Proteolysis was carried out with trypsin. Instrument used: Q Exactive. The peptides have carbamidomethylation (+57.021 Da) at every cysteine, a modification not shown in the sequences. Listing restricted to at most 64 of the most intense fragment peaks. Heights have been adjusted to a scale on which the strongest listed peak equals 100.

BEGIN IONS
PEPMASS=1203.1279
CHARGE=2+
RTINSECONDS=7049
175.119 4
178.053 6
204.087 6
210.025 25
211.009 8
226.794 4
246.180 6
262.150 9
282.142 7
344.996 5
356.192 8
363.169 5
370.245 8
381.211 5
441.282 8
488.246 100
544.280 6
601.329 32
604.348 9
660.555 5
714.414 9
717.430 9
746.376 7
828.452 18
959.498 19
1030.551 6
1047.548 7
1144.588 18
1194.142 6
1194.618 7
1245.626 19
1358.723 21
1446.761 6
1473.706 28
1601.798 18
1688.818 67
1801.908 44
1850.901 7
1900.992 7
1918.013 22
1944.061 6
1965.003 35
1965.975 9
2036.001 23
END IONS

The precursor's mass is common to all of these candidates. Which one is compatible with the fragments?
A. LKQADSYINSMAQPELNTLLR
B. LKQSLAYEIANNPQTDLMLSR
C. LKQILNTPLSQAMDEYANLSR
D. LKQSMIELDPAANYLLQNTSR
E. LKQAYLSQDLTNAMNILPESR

Answer: E (LKQAYLSQDLTNAMNILPESR).

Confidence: 99%
Fragment assignments:
488.246 → y4
1688.818 → y15
1801.908 → y16
601.329 → y5
2036.001 → y18
1918.013 → b17
1358.723 → y12
959.498 → y8
1245.626 → y11
1601.798 → y14
1144.588 → y10
828.452 → y7
604.348 → b5
262.150 → y2
717.430 → b6
714.414 → y6
370.245 → b3
441.282 → b4
1900.992 → b17-NH3
1194.618 → p-NH3++
1047.548 → b9
1446.761 → b13
363.169 → int. QAY
175.119 → y1